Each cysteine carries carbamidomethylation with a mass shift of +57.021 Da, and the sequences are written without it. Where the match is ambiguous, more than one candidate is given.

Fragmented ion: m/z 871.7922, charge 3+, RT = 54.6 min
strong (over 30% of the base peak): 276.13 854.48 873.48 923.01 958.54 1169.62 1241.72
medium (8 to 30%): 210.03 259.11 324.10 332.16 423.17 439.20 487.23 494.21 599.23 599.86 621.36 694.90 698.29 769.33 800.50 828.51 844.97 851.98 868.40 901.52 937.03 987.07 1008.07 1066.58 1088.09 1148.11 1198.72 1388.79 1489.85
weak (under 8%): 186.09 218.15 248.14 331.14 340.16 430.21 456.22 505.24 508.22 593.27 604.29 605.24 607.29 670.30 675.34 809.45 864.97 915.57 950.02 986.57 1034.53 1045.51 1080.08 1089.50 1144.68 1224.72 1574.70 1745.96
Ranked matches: {"FQYCVAVGAQTFPSVSAPSK[Carbamyl]KVAK": 0.45, "FQYCVAVGAQTFPSVSAPSKK[Carbamyl]VAK": 0.35, "FQYCVAVGAQTFPSVSAPSKKVAK[Carbamyl]": 0.10}
Source protein: Double-stranded RNA-specific adenosine deaminase (ADAR, P55265)
Protein positions: 646-669
Taxon: Homo sapiens
Neutral mass: 2612.355 Da
Matched peaks (first sequence): y2 +AK 218.15 | y7 800.50 | y11 1144.68 | y12 +P 1241.72 | y12^2 621.36 | y13 +F 1388.79 | y13^2 694.90 | y14 +T 1489.85 | y15^2 +Q 809.45 | y16^2 +A 844.97 | y17 +G 1745.96 | y17^2 873.48 | y18^2 +V 923.01 | y19^2 +A 958.54 | y20^2 +V 1008.07 | y21^2 +C 1088.09 | y22^2 +Y 1169.62 | b2 +FQ 276.13 | b3 +Y 439.20 | b4 +C 599.23 | b5 +V 698.29 | b6 +A 769.33 | b7 +V 868.40 | y17-NH3^2 864.97 | y19-NH3^2 950.02 | b2-NH3 259.11 | a2 248.14 | a5 670.30 | int. YC 324.10 | int. CVA 331.14 | int. FPS 332.16 | int. YCV 423.17 | int. CVAV 430.21 | int. YCVA 494.21

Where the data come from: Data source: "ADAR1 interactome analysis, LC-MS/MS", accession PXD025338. The sample derives from Homo sapiens. Sample details: strain: HEK-293T; material: cells. Protease for the digest: trypsin. For these measurements the instrument was Q Exactive and fragmentation was done by HCD.